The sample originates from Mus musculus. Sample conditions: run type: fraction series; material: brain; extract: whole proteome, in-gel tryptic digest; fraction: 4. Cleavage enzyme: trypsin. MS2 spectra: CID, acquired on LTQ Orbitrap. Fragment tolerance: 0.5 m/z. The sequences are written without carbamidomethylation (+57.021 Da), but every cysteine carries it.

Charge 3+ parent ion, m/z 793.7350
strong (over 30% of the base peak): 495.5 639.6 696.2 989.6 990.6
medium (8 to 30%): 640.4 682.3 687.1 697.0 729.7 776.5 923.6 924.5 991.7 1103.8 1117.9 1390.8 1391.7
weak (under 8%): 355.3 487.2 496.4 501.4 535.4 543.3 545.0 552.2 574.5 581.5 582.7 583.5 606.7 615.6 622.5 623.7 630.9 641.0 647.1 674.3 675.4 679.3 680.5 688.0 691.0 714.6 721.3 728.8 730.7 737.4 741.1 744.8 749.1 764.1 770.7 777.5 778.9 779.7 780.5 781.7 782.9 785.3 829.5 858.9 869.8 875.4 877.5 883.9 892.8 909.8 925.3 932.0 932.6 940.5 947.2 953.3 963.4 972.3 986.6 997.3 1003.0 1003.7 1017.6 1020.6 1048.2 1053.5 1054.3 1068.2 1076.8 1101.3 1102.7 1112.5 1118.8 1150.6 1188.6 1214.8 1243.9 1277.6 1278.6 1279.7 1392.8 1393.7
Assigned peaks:
mz,ion
535.4,y4
989.6,y8
495.5,y8^2
1102.7,y9
776.5,b6
923.6,b7
1020.6,b8
1277.6,b10
639.6,b10^2
1390.8,b11
696.2,b11^2
687.1,b11-18^2
777.5,b6 isotope
1278.6,b10 isotope
1391.7,b11 isotope
Matches:
1. IN[+0.9840]DRFEFPEQLPLDEFLQK, 0.80
2. INDR[+0.9840]FEFPEQLPLDEFLQK, 0.05
The fragments leave the site open.
From protein: Ubiquitin carboxyl-terminal hydrolase 7 (Usp7, Q6A4J8); Position in protein: 422-440; Protein's organism: Mus musculus; Observed mass: 2378.183 Da